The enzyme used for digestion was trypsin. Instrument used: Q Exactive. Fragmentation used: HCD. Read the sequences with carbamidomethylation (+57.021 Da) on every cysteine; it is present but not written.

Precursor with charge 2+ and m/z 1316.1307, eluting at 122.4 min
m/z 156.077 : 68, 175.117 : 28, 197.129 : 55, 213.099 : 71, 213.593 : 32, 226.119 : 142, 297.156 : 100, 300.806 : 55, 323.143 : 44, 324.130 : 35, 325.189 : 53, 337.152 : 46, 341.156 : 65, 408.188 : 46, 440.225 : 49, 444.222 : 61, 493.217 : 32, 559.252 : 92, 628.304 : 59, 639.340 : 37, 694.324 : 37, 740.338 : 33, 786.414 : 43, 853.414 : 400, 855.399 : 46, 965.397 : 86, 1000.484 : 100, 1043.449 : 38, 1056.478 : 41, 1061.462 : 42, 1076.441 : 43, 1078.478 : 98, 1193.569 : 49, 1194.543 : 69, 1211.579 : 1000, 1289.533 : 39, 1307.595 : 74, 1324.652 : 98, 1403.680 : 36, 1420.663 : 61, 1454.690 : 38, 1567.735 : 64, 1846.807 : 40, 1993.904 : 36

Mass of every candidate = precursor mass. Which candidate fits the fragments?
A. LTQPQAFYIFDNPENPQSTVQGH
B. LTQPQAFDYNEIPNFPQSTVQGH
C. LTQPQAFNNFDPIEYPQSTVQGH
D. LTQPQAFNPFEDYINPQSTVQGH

(B)
Count the b and y ions that match: 11 for A, 14 for B, 8 for C and 8 for D.

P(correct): 0.99
Annotation: {"156.077": "y1 +H", "213.099": "y2 +G", "341.156": "y3 +Q", "440.225": "y4 +V", "628.304": "y6 +ST", "853.414": "y8 +PQ", "1000.484": "y9 +F", "1211.579": "y11 +PN", "1324.652": "y12 +I", "1567.735": "y14 +NE", "639.340": "b6", "786.414": "b7 +F", "1307.595": "b11", "1420.663": "b12 +I", "323.143": "y3-H2O", "324.130": "y3-NH3", "1193.569": "y11-H2O", "1194.543": "y11-NH3", "197.129": "b2-H2O", "325.189": "b3-H2O", "226.119": "int QP", "297.156": "int PQA", "444.222": "int PQAF", "559.252": "int PQAFD"}